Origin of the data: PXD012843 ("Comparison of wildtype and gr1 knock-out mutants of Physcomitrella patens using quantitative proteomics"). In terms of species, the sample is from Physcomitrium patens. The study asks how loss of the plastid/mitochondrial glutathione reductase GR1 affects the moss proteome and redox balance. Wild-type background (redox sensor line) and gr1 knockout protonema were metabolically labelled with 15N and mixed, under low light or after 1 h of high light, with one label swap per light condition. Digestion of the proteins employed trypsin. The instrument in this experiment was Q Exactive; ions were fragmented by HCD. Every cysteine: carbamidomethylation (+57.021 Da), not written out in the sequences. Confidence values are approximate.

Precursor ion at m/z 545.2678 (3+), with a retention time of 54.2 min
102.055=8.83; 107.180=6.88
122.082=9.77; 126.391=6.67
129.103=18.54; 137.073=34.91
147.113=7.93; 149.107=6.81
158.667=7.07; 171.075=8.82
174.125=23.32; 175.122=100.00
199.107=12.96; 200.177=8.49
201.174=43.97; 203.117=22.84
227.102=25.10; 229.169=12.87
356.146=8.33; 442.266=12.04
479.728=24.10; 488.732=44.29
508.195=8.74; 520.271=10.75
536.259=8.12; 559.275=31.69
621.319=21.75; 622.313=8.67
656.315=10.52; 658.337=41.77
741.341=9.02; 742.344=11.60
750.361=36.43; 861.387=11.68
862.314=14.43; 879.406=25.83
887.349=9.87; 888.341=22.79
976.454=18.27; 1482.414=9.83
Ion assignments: y(1) = 147.113; y(5) = 520.271; y(6) = 621.319; y(7) = 750.361; y(8) = 879.406; y(9) = 976.454; y(9)++ = 488.732; b(5) = 559.275; b(6) = 658.337; y(1)-H2O = 129.103; y(8)-H2O = 861.387; y(9)-H2O++ = 479.728; b(12)-H2O++ = 656.315; int(PEE) = 356.146; int(KVDV) = 442.266; imm E = 102.055
Top candidate: TDKVDVPEETNTGTK
Assignment confidence: confident, 99%
Lower-ranked matches: nothing close
Molecular formula: C67H112N18O29; Precursor error: -1.6 ppm; Cleavages seen: 7 of 14; Protein match: RanBD1 domain-containing protein (LOC112277925, A9TF05); Position in protein: 200-214; Protein's organism: Physcomitrium patens; Observed mass: 1632.782 Da